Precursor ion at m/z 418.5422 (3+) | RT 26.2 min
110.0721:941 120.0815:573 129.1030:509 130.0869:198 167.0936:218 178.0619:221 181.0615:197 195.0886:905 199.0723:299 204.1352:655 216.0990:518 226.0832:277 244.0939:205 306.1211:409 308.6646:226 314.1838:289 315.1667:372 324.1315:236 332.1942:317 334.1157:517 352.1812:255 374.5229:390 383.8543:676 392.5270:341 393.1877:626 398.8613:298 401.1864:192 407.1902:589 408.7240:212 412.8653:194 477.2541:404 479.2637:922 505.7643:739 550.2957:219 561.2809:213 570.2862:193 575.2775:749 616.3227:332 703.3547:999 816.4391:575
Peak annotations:
204.1352 y2+
332.1942 y3+
479.2637 y4+
616.3227 y5+
308.6646 y5++
703.3547 y6+
352.1812 y6++
816.4391 y7+
408.7240 y7++
477.2541 y8++
505.7643 y9++
570.2862 y10++
244.0939 b2+
129.1030 y1-H2O+
130.0869 y1-NH3+
314.1838 y3-H2O+
315.1667 y3-NH3+
561.2809 y10-H2O++
226.0832 b2-H2O+
216.0990 a2+
412.8653 precursor-NH3+++
167.0936 GH-CO internal
195.0886 GH internal
306.1211 EGH-H2O internal
324.1315 EGH internal
110.0721 Imm-H
120.0815 Imm-F
Possible identities: {"NEGHISHFQGK": 0.99}
Mods: none; Molecular formula: C54H80N18O17; Monoisotopic mass: 1252.5949 Da; Error: +7.9 ppm; Explained intensity: 69%; Protein: Neural cell adhesion molecule L1-like protein (CHL1, O00533); Species: Homo sapiens; Residues whose order the peaks leave open: G10-K11

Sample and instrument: The sample derives from Homo sapiens. Acquired with HCD fragmentation.